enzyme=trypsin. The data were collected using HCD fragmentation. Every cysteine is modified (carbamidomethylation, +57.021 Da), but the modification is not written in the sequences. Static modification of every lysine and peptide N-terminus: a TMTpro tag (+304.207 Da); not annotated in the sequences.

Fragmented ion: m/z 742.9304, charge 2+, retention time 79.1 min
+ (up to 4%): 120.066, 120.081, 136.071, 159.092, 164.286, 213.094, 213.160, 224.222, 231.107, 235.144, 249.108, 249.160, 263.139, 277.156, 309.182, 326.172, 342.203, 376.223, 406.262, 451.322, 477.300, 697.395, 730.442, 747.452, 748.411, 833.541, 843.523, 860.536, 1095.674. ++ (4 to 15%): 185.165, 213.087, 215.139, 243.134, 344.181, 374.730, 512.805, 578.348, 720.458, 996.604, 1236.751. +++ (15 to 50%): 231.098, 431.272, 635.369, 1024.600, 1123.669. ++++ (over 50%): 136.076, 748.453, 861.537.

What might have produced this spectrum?
1) TATGLLYVIET (99%)

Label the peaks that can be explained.
861.537 b6, 748.453 b5, 136.076 Imm-Y, 1024.600 b7, 635.369 b4, 1123.669 b8, 231.098 y2-H2O, 243.134 int(IE), 344.181 y3-H2O, 720.458 a5, 578.348 b3, 215.139 int(IE-CO), 996.604 a7, 1236.751 b9, 185.165 int(VI-CO), 477.300 b2, 263.139 int(YV), 213.160 int(VI), 833.541 a6, 235.144 int(YV-CO), 1095.674 a8, 249.108 y2, 406.262 b1, 376.223 int(LYV), 277.156 int(LY), 120.066 y1, 843.523 b6-H2O, 249.160 int(LY-CO), 342.203 int(VIE), 730.442 b5-H2O

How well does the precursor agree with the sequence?
+0.3 ppm, based on a calculated m/z of 742.9302.

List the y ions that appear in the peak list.
y1 and y2.

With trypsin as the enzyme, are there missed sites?
Missed cleavages: none.